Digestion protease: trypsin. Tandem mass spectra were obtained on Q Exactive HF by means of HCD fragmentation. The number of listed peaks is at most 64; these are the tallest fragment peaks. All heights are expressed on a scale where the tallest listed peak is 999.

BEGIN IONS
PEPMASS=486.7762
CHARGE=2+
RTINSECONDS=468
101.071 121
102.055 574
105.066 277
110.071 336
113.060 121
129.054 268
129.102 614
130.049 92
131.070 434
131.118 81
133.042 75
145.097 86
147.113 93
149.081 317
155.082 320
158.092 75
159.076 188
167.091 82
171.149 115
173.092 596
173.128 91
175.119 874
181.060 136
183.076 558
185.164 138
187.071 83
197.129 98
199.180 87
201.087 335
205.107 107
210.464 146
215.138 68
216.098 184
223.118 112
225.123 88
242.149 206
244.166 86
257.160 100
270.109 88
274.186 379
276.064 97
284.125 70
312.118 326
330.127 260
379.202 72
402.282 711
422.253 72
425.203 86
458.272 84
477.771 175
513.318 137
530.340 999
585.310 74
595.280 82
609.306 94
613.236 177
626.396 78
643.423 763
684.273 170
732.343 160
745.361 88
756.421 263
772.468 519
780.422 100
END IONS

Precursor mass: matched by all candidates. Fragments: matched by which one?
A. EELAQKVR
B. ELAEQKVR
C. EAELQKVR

C fits best.

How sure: very strong
Marked peaks:
  175.119 y_1
  274.186 y_2
  402.282 y_3
  530.340 y_4
  643.423 y_5
  772.468 y_6
  422.253 y_7 2+
  201.087 b_2
  330.127 b_3
  158.092 y_1-NH3
  257.160 y_2-NH3
  513.318 y_4-NH3
  626.396 y_5-NH3
  183.076 b_2-H2O
  312.118 b_3-H2O
  425.203 b_4-H2O
  780.422 b_7-H2O
  102.055 a_1
  173.092 a_2
  477.771 precursor-H2O 2+
  242.149 internal LQ
  101.071 Imm-Q